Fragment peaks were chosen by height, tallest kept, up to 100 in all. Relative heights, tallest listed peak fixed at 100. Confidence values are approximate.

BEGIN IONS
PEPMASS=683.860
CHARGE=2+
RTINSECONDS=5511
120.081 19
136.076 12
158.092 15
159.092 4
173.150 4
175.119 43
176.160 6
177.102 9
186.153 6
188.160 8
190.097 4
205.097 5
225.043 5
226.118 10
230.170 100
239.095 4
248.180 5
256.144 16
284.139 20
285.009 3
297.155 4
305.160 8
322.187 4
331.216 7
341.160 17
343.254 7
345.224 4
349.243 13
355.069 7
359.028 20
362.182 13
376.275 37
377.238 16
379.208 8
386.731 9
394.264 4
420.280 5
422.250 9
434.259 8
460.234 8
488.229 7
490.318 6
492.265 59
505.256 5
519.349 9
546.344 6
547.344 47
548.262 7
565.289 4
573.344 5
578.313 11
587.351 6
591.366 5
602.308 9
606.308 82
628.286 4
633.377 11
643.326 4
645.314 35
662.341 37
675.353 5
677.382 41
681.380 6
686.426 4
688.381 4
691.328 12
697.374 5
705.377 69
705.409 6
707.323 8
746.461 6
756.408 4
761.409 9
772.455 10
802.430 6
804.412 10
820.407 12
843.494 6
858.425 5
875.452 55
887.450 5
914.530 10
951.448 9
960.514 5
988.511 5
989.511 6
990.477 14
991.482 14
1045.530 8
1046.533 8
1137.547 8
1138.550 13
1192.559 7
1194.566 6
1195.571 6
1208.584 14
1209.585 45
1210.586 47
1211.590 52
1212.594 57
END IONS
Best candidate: [+229.1629]-FDNVPWGFR
Certainty: 0.99
Competing matches: none close
Calculated monoisotopic mass: 1365.7033 Da
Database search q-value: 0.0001
Source protein: Z band alternatively spliced PDZ-motif protein 67, isoform G (Zasp67, Q9VT49)
Protein positions: 10-18
Neutral mass: 1365.705 Da
Identified fragments:
y1 175.119
y2 322.187
y3 379.208
y4 565.289
y5 662.341
y6 761.409
y7 875.452
y8 990.477
b1 377.238
b2 492.265
b3 606.308
b4 705.377
b5 802.430
b6 988.511
b7 1045.530
y1-NH3 158.092
y2-NH3 305.160
y3-NH3 362.182
y4-NH3 548.262
y5-NH3 645.314
y7-NH3 858.425
a1 349.243
a3 578.313
a4 677.382
a6 960.514
int(PWG) 341.160
int(PWGF) 488.229
imm(F) 120.081
imm(W) 159.092
intact tag 230.170
b6 13C 989.511
y8 13C 991.482
b7 13C 1046.533
Probably co-isolated: [+229.1629]-ESMGGIM[+15.9949]YQLSSM[+15.9949]K[+229.1629], charge 3, m/z 684.68; its peaks: y1 376.275, b5 691.328, y4 697.374, b6 804.412, b7 951.448

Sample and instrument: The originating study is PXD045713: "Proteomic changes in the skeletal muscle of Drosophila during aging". Species of origin: Drosophila melanogaster. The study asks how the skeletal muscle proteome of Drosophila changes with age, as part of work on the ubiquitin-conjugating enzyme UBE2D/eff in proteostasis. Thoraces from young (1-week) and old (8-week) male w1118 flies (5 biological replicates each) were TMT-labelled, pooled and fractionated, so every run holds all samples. Sample conditions: run type: fraction series; strain: w1118; material: thorax (skeletal muscle), male; mixed conditions: age 1 week and 8 weeks; fraction: 6. The protease used was trypsin. Measured on Orbitrap Fusion (HCD).